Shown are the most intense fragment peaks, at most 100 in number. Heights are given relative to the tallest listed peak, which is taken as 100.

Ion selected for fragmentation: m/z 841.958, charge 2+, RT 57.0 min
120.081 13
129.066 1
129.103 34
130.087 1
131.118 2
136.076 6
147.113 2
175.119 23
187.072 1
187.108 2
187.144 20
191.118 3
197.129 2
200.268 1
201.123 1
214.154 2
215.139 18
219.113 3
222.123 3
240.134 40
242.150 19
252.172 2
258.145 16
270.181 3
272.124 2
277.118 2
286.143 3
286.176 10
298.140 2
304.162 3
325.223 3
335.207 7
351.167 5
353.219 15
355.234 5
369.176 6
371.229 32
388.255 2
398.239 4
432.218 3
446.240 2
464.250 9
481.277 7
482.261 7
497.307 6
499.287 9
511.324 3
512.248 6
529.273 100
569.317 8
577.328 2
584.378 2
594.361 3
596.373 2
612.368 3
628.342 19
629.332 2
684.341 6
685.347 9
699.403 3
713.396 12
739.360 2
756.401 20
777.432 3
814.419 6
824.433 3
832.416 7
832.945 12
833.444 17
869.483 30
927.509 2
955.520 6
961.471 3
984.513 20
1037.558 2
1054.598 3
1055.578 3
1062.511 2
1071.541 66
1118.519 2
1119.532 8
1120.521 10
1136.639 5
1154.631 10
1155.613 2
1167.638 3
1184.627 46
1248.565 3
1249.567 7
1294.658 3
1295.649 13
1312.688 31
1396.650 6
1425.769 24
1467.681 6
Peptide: EKLQLSDLQVPGAER
Est. probability: 0.99
Could also be: none
Mods: none
Bonds covered: 13 of 14
From protein: tRNA pseudouridine synthase D (truD, Q1D5D5)
Residues: 317-331
Order not fixed by the main ion series: G12-A13
Annotation: 175.119 y1, 304.162 y2, 432.218 y4, 529.273 y5, 628.342 y6, 756.401 y7, 869.483 y8, 984.513 y9, 1071.541 y10, 1184.627 y11, 1312.688 y12, 1425.769 y13, 713.396 y13(2+), 777.432 y14(2+), 258.145 b2, 371.229 b3, 499.287 b4, 612.368 b5, 699.403 b6, 927.509 b8, 1055.578 b9, 1154.631 b10, 512.248 y5-17, 1295.649 y12-17, 240.134 b2-18, 353.219 b3-18, 481.277 b4-18, 482.261 b4-17, 594.361 b5-18, 1037.558 b9-18, 1136.639 b10-18, 569.317 b10-17(2+), 584.378 a5, 832.945 p-18(2+), 833.444 p-17(2+), 129.066 internal GA, 197.129 internal VP, 201.123 internal LS, 214.154 internal LQ-28, 242.150 internal LQ, 355.234 internal LQL

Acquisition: Derived from Myxococcus xanthus DK 1622. The sample: strain: DK1622 derivative. The proteins underwent trypsin digestion. The spectra were recorded on Q Exactive.